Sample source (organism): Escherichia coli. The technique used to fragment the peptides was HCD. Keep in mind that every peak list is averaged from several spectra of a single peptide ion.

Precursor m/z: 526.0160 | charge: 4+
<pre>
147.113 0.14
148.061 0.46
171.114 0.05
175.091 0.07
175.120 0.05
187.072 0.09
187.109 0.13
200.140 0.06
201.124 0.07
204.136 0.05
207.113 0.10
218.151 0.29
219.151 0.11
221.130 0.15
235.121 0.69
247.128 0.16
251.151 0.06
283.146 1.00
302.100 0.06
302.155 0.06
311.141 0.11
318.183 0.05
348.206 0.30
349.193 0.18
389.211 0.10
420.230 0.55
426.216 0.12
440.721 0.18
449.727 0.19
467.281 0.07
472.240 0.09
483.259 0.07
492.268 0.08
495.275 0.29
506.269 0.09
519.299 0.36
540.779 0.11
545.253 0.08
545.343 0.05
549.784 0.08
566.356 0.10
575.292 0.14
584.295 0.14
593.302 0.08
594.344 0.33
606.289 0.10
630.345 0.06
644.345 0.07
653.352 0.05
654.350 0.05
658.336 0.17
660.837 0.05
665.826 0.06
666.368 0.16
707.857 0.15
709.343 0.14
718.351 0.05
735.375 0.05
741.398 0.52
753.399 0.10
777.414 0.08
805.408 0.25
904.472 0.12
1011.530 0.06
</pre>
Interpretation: EGFKIAHDISSYSFVAMAK
Confidence: very strong
PTMs: none; Monoisotopic mass: 2100.0350 Da; Explained intensity: 34%; Backbone bonds with an ion: 12 of 18; Protein's organism: Escherichia coli; Order taken from the database: E1-G2, F3-D8
Peaks accounted for: 147.113 (y1); 218.151 (y2); 349.193 (y3); 420.230 (y4); 519.299 (y5); 666.368 (y6); 753.399 (y7); 187.072 (b2); 449.727 (b8++); 1011.530 (b9); 506.269 (b9++); 549.784 (b10++); 593.302 (b11++); 718.351 (b13++); 200.140 (y2-H2O); 201.124 (y2-NH3); 440.721 (b8-H2O++); 540.779 (b10-H2O++); 584.295 (b11-H2O++); 665.826 (b12-H2O++); 709.343 (b13-H2O++); 302.155 (int(VAM)); 318.183 (int(FVA)); 219.151 (y2 13C)